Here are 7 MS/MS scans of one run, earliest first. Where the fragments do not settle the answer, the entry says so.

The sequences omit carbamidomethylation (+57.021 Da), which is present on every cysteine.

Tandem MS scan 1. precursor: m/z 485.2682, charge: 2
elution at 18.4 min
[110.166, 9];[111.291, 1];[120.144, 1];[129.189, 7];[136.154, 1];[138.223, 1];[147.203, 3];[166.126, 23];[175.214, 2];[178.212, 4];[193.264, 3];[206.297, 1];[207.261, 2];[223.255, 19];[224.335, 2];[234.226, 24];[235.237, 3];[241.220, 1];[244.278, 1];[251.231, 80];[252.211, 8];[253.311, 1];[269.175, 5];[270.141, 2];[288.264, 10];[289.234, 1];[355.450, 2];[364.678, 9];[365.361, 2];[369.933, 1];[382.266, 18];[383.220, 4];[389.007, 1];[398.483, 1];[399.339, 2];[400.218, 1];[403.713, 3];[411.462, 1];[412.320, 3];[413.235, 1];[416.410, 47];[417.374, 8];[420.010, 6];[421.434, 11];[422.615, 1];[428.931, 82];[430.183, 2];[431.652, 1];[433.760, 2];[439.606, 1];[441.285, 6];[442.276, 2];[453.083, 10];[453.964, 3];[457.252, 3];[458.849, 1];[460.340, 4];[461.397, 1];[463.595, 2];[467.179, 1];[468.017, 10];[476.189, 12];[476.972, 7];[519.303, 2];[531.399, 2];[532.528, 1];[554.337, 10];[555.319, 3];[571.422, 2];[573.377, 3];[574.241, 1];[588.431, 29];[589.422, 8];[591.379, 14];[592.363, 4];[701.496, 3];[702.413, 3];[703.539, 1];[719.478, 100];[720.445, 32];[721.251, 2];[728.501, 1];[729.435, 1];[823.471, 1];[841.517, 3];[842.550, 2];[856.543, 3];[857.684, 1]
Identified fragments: none made
Possible identities:
1. LHMGDLRK - 60%
2. something unlisted - 40%

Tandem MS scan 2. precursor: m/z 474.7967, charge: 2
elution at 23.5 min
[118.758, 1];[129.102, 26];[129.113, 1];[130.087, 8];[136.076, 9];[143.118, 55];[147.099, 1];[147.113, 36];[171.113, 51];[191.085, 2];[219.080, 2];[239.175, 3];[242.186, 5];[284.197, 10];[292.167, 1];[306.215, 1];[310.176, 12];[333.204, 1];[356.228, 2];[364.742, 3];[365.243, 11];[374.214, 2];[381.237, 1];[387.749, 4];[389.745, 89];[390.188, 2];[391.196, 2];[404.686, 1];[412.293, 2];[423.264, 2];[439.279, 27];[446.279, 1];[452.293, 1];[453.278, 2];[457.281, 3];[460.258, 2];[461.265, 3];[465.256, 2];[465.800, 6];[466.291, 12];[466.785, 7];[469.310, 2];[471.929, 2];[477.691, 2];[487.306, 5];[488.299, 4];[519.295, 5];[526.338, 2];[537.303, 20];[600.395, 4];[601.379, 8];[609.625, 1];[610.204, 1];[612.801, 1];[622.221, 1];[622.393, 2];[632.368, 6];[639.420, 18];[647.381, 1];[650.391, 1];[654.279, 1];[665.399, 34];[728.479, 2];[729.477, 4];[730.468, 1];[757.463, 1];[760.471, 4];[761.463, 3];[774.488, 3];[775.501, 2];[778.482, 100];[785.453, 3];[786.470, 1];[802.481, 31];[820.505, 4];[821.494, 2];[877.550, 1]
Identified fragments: [(147.113, "y(1)"), (310.176, "y(2)"), (423.264, "y(3)"), (537.303, "y(4)"), (665.399, "y(5)"), (333.204, "y(5)^2+"), (778.482, "y(6)"), (389.745, "y(6)^2+"), (877.550, "y(7)"), (439.279, "y(7)^2+"), (171.113, "b(2)"), (284.197, "b(3)"), (412.293, "b(4)"), (526.338, "b(5)"), (639.420, "b(6)"), (802.481, "b(7)"), (129.102, "y(1)-H2O"), (130.087, "y(1)-NH3"), (292.167, "y(2)-H2O"), (519.295, "y(4)-H2O"), (761.463, "y(6)-NH3"), (622.393, "b(6)-NH3"), (785.453, "b(7)-NH3"), (143.118, "a(2)"), (774.488, "a(7)"), (242.186, "LK internal"), (356.228, "LKN internal"), (391.196, "NLY internal"), (469.310, "LKNL internal"), (136.076, "Imm-Y")]
Possible identities:
1. AVLKNLYK - 99%
Formula: C45H77N11O11
Mass error: -1.6 ppm
Residues whose order the peaks leave open: none

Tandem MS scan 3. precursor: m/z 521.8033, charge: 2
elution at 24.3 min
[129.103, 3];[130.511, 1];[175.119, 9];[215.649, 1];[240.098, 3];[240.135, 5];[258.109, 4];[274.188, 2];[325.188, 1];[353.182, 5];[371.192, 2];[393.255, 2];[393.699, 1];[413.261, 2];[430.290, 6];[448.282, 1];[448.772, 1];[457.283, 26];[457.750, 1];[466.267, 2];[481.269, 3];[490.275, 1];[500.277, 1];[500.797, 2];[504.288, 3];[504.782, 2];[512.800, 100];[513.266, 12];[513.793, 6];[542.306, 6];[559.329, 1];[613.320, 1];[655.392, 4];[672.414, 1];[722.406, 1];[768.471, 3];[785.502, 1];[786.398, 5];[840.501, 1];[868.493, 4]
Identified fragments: [(175.119, "y(1)"), (274.188, "y(2)"), (430.290, "y(3)"), (559.329, "y(4)"), (672.414, "y(5)"), (785.502, "y(6)"), (393.255, "y(6)^2+"), (457.283, "y(7)^2+"), (258.109, "b(2)"), (371.192, "b(3)"), (613.320, "b(5)"), (868.493, "b(7)"), (413.261, "y(3)-NH3"), (542.306, "y(4)-NH3"), (655.392, "y(5)-NH3"), (768.471, "y(6)-NH3"), (448.282, "y(7)-H2O^2+"), (448.772, "y(7)-NH3^2+"), (240.098, "b(2)-H2O"), (353.182, "b(3)-H2O"), (466.267, "b(4)-H2O"), (840.501, "a(7)"), (512.800, "parent-H2O^2+")]
Possible identities:
1. EQLLERVR - 99%
Formula: C44H79N15O14
Mass error: -1.0 ppm
Residues whose order the peaks leave open: none

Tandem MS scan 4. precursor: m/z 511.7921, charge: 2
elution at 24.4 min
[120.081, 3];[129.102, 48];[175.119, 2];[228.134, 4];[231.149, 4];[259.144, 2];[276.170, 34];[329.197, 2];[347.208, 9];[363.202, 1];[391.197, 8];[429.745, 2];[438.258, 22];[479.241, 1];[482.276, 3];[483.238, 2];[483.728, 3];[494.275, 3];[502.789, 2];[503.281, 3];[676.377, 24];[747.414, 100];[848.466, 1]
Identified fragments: [(175.119, "y(1)"), (676.377, "y(5)"), (747.414, "y(6)"), (438.258, "y(7)^2+"), (276.170, "b(2)"), (347.208, "b(3)"), (848.466, "b(7)"), (429.745, "y(7)-NH3^2+"), (259.144, "b(2)-NH3"), (329.197, "b(3)-H2O"), (502.789, "parent-H2O^2+"), (503.281, "parent-NH3^2+"), (363.202, "KAY internal"), (120.081, "Imm-F")]
Possible identities:
1. FKAYPQIR - 98%
Formula: C49H75N13O11
Mass error: -1.2 ppm
Residues whose order the peaks leave open: Y4-I7

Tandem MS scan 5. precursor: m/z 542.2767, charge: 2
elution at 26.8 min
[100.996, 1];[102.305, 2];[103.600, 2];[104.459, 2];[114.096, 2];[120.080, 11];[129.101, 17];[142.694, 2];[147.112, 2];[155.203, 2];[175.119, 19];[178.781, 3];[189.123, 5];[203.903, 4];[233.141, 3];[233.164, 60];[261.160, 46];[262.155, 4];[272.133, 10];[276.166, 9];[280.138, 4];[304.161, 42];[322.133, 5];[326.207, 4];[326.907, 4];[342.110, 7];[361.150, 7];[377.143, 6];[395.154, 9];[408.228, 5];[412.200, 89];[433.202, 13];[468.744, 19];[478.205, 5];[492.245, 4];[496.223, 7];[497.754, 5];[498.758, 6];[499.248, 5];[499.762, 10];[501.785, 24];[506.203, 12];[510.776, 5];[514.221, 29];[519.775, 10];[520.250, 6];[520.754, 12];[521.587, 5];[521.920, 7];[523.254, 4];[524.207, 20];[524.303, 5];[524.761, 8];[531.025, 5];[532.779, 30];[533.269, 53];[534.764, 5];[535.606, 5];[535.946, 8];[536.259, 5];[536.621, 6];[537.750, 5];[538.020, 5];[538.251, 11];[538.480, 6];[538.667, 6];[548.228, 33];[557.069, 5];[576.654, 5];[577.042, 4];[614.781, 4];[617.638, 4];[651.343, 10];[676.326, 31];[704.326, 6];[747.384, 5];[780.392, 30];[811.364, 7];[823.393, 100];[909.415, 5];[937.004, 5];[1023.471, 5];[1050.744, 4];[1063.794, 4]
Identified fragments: [(175.119, "y(1)"), (304.161, "y(2)"), (433.202, "y(3)"), (548.228, "y(4)"), (676.326, "y(5)"), (823.393, "y(6)"), (412.200, "y(6)^2+"), (468.744, "y(7)^2+"), (261.160, "b(2)"), (408.228, "b(3)"), (651.343, "b(5)"), (780.392, "b(6)"), (233.164, "a(2)"), (533.269, "parent-H2O^2+"), (120.080, "Imm-F")]
Possible identities:
1. FIFKDEER - 99%
Formula: C50H74N12O15
Mass error: -0.7 ppm
Residues whose order the peaks leave open: none

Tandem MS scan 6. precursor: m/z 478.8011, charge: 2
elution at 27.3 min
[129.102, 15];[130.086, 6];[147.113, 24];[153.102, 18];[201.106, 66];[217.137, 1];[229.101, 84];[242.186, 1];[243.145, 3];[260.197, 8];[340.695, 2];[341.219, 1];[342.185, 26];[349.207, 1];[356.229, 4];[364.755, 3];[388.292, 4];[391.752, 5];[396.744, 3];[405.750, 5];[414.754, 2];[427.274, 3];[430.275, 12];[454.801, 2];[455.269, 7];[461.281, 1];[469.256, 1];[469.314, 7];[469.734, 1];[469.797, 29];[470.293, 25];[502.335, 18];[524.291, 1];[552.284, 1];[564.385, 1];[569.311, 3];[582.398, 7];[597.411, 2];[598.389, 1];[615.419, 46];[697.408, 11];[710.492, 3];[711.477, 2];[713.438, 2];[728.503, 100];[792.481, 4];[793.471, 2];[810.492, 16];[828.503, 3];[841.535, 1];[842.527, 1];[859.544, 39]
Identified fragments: [(147.113, "y(1)"), (260.197, "y(2)"), (388.292, "y(3)"), (502.335, "y(4)"), (615.419, "y(5)"), (728.503, "y(6)"), (364.755, "y(6)^2+"), (859.544, "y(7)"), (430.275, "y(7)^2+"), (229.101, "b(2)"), (342.185, "b(3)"), (455.269, "b(4)"), (569.311, "b(5)"), (697.408, "b(6)"), (349.207, "b(6)^2+"), (810.492, "b(7)"), (405.750, "b(7)^2+"), (129.102, "y(1)-H2O"), (130.086, "y(1)-NH3"), (242.186, "y(2)-H2O"), (598.389, "y(5)-NH3"), (711.477, "y(6)-NH3"), (552.284, "b(5)-NH3"), (340.695, "b(6)-NH3^2+"), (792.481, "b(7)-H2O"), (793.471, "b(7)-NH3"), (396.744, "b(7)-H2O^2+"), (201.106, "a(2)"), (427.274, "a(4)"), (469.797, "parent-H2O^2+"), (470.293, "parent-NH3^2+"), (243.145, "NK internal"), (341.219, "ILN internal"), (356.229, "LNK internal"), (469.314, "ILNK internal")]
Possible identities:
1. PMILNKIK - 99%
Formula: C44H81N11O10S
Mass error: -1.3 ppm
Residues whose order the peaks leave open: none

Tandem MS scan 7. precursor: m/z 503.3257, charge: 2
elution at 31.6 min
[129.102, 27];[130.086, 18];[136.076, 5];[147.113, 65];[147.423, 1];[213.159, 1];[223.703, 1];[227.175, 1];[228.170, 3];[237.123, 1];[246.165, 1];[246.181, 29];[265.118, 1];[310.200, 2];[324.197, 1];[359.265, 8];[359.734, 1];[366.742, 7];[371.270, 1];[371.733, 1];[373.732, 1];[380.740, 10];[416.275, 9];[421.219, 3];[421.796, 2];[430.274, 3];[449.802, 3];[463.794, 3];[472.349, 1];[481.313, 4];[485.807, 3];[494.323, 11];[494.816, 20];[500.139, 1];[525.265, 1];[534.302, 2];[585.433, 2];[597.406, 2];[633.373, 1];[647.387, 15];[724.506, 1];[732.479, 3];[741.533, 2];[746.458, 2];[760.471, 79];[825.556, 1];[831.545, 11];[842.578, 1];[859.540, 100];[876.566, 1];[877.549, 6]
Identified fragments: [(147.113, "y(1)"), (246.181, "y(2)"), (359.265, "y(3)"), (472.349, "y(4)"), (585.433, "y(5)"), (741.533, "y(6)"), (371.270, "y(6)^2+"), (842.578, "y(7)"), (421.796, "y(7)^2+"), (265.118, "b(2)"), (421.219, "b(3)"), (534.302, "b(4)"), (647.387, "b(5)"), (324.197, "b(5)^2+"), (760.471, "b(6)"), (380.740, "b(6)^2+"), (859.540, "b(7)"), (430.274, "b(7)^2+"), (129.102, "y(1)-H2O"), (130.086, "y(1)-NH3"), (228.170, "y(2)-H2O"), (724.506, "y(6)-NH3"), (825.556, "y(7)-NH3"), (371.733, "b(6)-H2O^2+"), (237.123, "a(2)"), (732.479, "a(6)"), (831.545, "a(7)"), (494.323, "parent-H2O^2+"), (494.816, "parent-NH3^2+"), (213.159, "LV internal"), (227.175, "LL internal"), (136.076, "Imm-Y")]
Possible identities:
1. YTRLLLVK - 99%
Formula: C48H84N12O11
Mass error: -1.4 ppm
Residues whose order the peaks leave open: none

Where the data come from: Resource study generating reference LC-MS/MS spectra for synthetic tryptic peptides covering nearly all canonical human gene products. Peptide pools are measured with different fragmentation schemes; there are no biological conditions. Sample details: run type: standard. Note that fragmentation was by HCD. Sample: chemically synthesised peptides.